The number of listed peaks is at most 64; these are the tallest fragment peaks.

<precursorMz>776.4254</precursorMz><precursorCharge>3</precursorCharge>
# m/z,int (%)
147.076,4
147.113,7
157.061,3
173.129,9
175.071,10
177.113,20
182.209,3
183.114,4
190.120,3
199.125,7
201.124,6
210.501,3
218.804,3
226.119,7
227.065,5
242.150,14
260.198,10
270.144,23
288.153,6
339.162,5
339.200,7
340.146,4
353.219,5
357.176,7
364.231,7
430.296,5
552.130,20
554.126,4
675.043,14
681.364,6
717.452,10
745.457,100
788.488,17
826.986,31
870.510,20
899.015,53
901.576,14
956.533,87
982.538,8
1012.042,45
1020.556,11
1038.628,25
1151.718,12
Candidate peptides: {"SSLQDGSYPQLLHLASLSGILK": 0.99}
Modifications: none
Precursor mass error: +0.5 ppm
Explained intensity: 83%
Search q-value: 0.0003
Cleavage: one end was not made by the enzyme
Identified fragments: a2 at 147.076; y1 at 147.113; b2-18 at 157.061; int. SL-28 at 173.129; b2 at 175.071; int. SL-18 at 183.114; int. SL at 201.124; int. PQ at 226.119; int. LQ at 242.150; y2 at 260.198; b3-18 at 270.144; b3 at 288.153; int. PQL at 339.200; int. LQD at 357.176; int. LLH at 364.231; y4 at 430.296; y7 at 717.452; y14^2 at 745.457; y8 at 788.488; y15^2 at 826.986; y16^2 at 870.510; y17^2 at 899.015; y9 at 901.576; y18^2 at 956.533; y19-17^2 at 1012.042; y19^2 at 1020.556; y10 at 1038.628; y11 at 1151.718

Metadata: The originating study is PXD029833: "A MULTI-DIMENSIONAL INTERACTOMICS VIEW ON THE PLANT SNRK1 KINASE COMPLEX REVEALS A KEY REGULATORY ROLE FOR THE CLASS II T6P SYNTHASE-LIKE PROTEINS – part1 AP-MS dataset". Sample species: Arabidopsis thaliana. GSrhino tag affinity purification on IgG magnetic beads from total protein extracts (some with DSP cross-linking or digitonin, or TAP), on-bead or in-solution Trypsin/Lys-C digestion, label-free LC-MS/MS on LTQ Orbitrap Velos or Q Exactive. The protease here was trypsin.